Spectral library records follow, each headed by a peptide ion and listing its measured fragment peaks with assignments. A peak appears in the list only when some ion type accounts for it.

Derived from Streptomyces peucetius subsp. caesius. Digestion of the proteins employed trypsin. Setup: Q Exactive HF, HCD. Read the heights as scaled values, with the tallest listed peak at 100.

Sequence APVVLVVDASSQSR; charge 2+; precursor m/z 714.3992
101.071 | 15 (immonium Q)
141.103 | 33 (a2)
158.092 | 16 (y1-NH3)
169.098 | 68 (b2)
169.134 | 42 (int(PV-CO))
175.119 | 58 (y1)
185.165 | 11 (int(VL-CO))
197.128 | 50 (int(PV))
199.144 | 9 (int(VV))
213.159 | 14 (int(VL))
250.155 | 10 (b3-H2O)
268.166 | 76 (b3)
296.197 | 49 (int(PVV))
312.230 | 11 (int(VVL))
339.240 | 32 (a4)
367.235 | 50 (b4)
409.280 | 21 (int(PVVL))
452.322 | 24 (a5)
480.319 | 24 (b5)
564.273 | 13 (y5)
579.385 | 13 (b6)
635.312 | 66 (y6)
750.338 | 58 (y7)
849.406 | 85 (y8)
948.476 | 100 (y9)
1061.557 | 80 (y10)
1160.621 | 33 (y11)
1259.691 | 15 (y12)
ID confidence: very strong, 99%

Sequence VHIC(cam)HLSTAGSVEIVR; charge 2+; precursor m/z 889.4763
175.119 | 22 (y1)
209.140 | 9 (a2)
223.156 | 7 (int(HI-CO))
237.135 | 100 (b2)
251.150 | 11 (int(HI))
298.097 | 12 (int(C(cam)H))
332.207 | 4 (b3-H2O)
350.219 | 50 (b3)
387.271 | 10 (y3)
411.181 | 18 (int(HIC(cam)))
482.256 | 7 (a4)
510.252 | 14 (b4)
524.264 | 6 (int(IC(cam)HL))
548.241 | 6 (int(HIC(cam)H))
619.313 | 11 (a5)
634.852 | 10 (y12²⁺)
647.308 | 14 (b5)
702.409 | 5 (y6)
714.871 | 7 (y13²⁺)
732.401 | 6 (a6)
759.435 | 16 (y7)
760.399 | 12 (b6)
771.410 | 7 (y14²⁺)
830.470 | 11 (y8)
839.940 | 21 (y15²⁺)
880.462 | 8 (precursor-H2O²⁺)
931.517 | 24 (y9)
1000.544 | 3 (y10-H2O)
1018.553 | 72 (y10)
1131.638 | 42 (y11)
1268.697 | 41 (y12)
1411.707 | 6 (y13-NH3)
1428.727 | 62 (y13)
1541.820 | 23 (y14)
ID confidence: very strong, 99%

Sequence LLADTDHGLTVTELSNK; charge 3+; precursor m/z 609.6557
129.103 | 39 (y1-H2O)
130.087 | 13 (y1-NH3)
147.113 | 15 (y1)
157.134 | 8 (int(LA-CO))
171.113 | 5 (int(GL))
173.129 | 9 (int(TV-CO))
185.128 | 5 (int(LA))
197.129 | 9 (int(LT-H2O))
199.181 | 100 (a2)
201.124 | 10 (int(TV))
215.139 | 6 (int(LT))
227.176 | 28 (b2)
231.098 | 6 (int(TE))
244.131 | 9 (y2-NH3)
261.156 | 21 (y2)
348.188 | 22 (y3)
461.273 | 20 (y4)
590.313 | 5 (y5)
599.827 | 13 (y11²⁺)
691.363 | 16 (y6)
707.860 | 6 (y13²⁺)
800.896 | 23 (y15²⁺)
857.437 | 8 (y16²⁺)
891.479 | 15 (y8)
1004.562 | 7 (y9)
1061.585 | 18 (y10)
ID confidence: very strong, 99%

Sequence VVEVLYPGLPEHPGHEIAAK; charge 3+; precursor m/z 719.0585
155.082 | 37 (int(PG))
171.149 | 100 (a2)
185.165 | 9 (int(VL-CO))
199.144 | 81 (b2)
201.124 | 30 (y2-NH3)
211.108 | 6 (int(VE-H2O))
213.160 | 14 (int(VL))
218.150 | 13 (y2)
227.104 | 7 (int(PE))
229.119 | 56 (int(VE))
249.160 | 16 (int(LY-CO))
268.166 | 31 (int(PGL))
277.155 | 8 (int(LY))
289.188 | 22 (y3)
310.176 | 23 (b3-H2O)
318.145 | 11 (int(YPG))
324.193 | 12 (int(EVL-H2O))
328.187 | 87 (b3)
342.204 | 23 (int(EVL))
364.162 | 11 (int(PEH))
376.223 | 8 (int(VLY))
402.271 | 11 (y4)
409.245 | 20 (b4-H2O)
421.183 | 10 (int(EHPG))
427.256 | 21 (b4)
431.229 | 9 (int(LYPG))
441.271 | 16 (int(VEVL))
480.256 | 8 (y9²⁺)
505.268 | 6 (int(EVLY))
534.265 | 9 (int(PGHEI))
593.304 | 35 (y11²⁺)
605.309 | 7 (int(PGHEIA))
631.318 | 18 (int(PGLPEH))
725.391 | 7 (y7)
726.883 | 75 (y14²⁺)
808.417 | 13 (y15²⁺)
822.447 | 66 (y8)
959.506 | 10 (y9)
1185.602 | 66 (y11)
1452.763 | 28 (y14)
ID confidence: very strong, 99%